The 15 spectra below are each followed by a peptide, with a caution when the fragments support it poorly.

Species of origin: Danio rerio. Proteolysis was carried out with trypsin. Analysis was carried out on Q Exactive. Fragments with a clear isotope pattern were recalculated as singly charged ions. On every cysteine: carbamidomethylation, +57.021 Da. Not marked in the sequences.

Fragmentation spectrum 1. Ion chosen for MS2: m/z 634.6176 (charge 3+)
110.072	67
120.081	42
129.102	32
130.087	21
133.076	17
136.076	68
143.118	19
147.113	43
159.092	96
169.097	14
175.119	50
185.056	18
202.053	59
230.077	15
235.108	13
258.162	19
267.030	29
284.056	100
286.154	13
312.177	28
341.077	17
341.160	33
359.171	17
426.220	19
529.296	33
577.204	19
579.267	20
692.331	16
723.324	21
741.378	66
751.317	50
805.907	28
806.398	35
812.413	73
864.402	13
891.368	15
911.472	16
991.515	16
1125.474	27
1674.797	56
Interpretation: not identified

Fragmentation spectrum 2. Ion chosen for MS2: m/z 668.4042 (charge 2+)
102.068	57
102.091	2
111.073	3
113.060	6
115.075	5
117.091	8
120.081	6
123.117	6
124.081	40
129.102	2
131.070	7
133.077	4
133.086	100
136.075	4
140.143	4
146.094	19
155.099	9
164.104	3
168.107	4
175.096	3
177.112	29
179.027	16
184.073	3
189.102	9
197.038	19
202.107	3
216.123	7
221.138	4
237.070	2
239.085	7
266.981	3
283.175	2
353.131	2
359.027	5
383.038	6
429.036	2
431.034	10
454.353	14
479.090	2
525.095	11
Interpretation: no confident match

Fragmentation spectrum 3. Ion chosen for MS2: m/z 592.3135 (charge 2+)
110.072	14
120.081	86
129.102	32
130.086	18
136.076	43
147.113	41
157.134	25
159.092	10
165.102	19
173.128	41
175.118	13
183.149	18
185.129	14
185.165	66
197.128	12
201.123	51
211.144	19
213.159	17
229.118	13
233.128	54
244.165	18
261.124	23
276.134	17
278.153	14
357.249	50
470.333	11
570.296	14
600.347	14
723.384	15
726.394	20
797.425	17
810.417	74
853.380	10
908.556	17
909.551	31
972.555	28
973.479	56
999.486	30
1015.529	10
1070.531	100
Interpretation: unassigned

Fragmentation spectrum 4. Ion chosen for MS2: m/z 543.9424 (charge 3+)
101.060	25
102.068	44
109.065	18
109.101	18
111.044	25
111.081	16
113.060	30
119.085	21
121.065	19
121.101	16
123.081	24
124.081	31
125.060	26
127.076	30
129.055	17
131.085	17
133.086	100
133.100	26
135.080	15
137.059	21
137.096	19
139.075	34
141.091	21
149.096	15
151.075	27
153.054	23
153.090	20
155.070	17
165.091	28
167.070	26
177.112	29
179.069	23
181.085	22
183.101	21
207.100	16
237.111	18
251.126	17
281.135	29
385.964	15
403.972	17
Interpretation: not identified

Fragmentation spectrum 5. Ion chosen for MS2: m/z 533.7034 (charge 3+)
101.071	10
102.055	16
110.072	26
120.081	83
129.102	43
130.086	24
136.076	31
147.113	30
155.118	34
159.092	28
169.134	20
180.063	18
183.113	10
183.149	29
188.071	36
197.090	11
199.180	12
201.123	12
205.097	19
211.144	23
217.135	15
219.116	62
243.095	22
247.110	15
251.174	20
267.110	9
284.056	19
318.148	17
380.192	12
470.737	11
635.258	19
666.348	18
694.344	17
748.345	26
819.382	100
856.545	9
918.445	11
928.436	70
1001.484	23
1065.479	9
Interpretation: not identified

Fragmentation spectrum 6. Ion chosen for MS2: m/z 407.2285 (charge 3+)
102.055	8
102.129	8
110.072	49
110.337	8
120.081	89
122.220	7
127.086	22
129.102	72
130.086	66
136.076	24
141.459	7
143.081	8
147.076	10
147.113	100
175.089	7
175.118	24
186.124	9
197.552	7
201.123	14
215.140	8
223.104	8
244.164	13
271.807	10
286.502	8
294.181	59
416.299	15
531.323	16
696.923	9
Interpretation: no reliable match

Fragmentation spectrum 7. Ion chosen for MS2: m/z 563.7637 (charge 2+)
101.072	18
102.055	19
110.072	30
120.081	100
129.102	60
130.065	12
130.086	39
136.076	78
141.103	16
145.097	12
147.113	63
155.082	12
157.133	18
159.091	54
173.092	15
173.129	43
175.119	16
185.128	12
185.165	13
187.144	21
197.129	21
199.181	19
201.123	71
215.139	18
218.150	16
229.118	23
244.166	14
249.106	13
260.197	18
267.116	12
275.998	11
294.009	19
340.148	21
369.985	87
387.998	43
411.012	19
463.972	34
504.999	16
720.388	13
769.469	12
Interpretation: none found

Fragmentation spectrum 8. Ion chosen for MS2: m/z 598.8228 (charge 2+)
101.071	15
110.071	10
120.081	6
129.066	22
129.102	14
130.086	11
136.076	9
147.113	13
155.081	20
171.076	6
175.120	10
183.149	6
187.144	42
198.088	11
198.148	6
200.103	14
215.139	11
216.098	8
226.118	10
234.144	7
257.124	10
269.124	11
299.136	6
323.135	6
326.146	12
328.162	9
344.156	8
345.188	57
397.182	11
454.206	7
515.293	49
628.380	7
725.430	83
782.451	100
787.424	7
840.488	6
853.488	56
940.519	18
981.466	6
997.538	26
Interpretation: QAGNSIEPPKR, very low; alternatively QAGSNIEPPKR, very low
These differ by one swap of neighbours.
Peak assignments (top candidate): 101.071 [a1]; 175.120 [y1]; 200.103 [b2]; 257.124 [b3]; 940.519 [y8]; 997.538 [y9]

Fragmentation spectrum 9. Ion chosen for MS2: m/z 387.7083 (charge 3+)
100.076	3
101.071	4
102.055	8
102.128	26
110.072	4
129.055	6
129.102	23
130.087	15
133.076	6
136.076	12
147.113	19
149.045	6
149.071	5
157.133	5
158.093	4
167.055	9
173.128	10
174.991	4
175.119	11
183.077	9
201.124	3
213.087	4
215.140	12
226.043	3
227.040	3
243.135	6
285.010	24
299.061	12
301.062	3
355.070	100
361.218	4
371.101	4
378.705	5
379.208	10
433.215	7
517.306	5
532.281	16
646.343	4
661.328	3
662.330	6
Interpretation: unknown

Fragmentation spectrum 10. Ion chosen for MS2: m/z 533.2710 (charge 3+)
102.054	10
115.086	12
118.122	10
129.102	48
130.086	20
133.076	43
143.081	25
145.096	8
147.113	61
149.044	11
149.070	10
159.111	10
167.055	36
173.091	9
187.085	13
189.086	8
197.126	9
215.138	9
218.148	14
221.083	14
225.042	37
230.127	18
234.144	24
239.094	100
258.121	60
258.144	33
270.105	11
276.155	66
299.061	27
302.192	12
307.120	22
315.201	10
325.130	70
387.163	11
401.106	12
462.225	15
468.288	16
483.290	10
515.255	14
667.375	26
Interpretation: unassigned

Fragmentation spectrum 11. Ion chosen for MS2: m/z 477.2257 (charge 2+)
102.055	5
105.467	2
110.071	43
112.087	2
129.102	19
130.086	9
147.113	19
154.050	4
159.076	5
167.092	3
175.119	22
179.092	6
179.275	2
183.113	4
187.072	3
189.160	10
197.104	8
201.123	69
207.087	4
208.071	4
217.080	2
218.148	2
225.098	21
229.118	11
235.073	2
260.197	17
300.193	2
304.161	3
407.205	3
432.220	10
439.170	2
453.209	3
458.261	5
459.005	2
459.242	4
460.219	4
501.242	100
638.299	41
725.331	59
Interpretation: no reliable match

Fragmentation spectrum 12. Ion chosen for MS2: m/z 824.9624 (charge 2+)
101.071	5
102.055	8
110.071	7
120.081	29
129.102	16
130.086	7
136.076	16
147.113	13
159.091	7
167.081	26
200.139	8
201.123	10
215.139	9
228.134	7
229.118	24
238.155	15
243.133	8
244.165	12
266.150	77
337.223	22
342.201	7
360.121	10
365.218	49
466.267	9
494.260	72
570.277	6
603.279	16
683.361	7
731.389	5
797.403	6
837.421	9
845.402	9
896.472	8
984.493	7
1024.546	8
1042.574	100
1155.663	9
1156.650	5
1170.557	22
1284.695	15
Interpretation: unidentified

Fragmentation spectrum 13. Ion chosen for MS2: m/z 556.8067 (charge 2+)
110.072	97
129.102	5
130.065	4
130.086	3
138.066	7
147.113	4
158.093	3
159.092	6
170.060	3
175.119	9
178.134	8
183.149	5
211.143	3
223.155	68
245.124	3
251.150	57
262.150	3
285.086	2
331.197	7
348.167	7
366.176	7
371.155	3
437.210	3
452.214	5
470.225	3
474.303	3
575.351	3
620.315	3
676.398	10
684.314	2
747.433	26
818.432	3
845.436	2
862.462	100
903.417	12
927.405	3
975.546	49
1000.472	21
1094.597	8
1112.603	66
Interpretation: not identified

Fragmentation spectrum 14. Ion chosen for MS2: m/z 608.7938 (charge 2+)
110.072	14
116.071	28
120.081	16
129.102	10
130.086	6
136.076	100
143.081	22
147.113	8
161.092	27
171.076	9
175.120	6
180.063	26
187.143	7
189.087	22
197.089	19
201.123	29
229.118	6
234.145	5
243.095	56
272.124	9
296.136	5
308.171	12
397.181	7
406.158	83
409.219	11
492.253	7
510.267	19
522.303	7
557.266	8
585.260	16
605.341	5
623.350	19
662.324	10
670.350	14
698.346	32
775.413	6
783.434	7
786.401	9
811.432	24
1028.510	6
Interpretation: not identified

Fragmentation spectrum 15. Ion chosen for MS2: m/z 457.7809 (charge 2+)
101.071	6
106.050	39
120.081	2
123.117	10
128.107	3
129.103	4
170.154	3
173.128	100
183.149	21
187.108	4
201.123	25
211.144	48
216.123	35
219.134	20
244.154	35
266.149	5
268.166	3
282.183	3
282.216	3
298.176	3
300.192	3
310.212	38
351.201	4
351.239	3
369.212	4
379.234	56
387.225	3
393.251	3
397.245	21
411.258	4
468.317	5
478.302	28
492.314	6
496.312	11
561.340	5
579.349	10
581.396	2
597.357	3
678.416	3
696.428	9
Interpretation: no peptide assigned